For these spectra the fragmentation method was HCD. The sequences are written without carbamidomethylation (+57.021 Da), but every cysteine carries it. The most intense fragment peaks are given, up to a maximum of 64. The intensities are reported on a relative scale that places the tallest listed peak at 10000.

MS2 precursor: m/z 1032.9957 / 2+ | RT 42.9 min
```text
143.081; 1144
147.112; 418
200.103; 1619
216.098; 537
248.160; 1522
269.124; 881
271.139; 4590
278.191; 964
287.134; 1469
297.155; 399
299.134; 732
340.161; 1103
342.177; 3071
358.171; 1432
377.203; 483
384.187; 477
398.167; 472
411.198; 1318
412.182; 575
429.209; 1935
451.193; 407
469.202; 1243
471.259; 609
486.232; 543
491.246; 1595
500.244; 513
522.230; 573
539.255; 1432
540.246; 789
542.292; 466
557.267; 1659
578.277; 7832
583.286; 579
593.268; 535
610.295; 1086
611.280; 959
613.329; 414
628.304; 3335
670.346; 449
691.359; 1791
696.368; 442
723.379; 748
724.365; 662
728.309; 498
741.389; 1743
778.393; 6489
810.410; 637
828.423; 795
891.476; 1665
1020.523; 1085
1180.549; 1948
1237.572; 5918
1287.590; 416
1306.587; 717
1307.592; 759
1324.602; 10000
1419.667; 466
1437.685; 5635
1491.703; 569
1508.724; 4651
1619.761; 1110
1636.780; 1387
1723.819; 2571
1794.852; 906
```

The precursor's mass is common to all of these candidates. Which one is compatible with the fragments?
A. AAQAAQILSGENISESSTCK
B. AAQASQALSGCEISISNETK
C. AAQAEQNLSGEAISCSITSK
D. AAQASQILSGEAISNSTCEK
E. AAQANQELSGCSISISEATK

B - AAQASQALSGCEISISNETK.

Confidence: very high
Assignments: 143.081 is b2, 147.112 is y1, 200.103 is int AQ, 216.098 is int SQ, 248.160 is y2, 269.124 is int QAS-18, 271.139 is b3, 287.134 is int QAS, 342.177 is b4, 358.171 is int AQAS, 377.203 is y3, 411.198 is b5-18, 412.182 is b5-17, 429.209 is b5, 491.246 is y4, 539.255 is b6-18, 557.267 is b6, 578.277 is y5, 610.295 is b7-18, 611.280 is b7-17, 628.304 is b7, 691.359 is y6, 723.379 is b8-18, 724.365 is b8-17, 741.389 is b8, 778.393 is y7, 810.410 is b9-18, 828.423 is b9, 891.476 is y8, 1020.523 is y9, 1180.549 is y10, 1237.572 is y11, 1287.590 is b13, 1306.587 is y12-18, 1307.592 is y12-18 iso1, 1324.602 is y12, 1419.667 is y13-18, 1437.685 is y13, 1491.703 is y14-17, 1508.724 is y14, 1619.761 is y15-17, 1636.780 is y15, 1723.819 is y16, 1794.852 is y17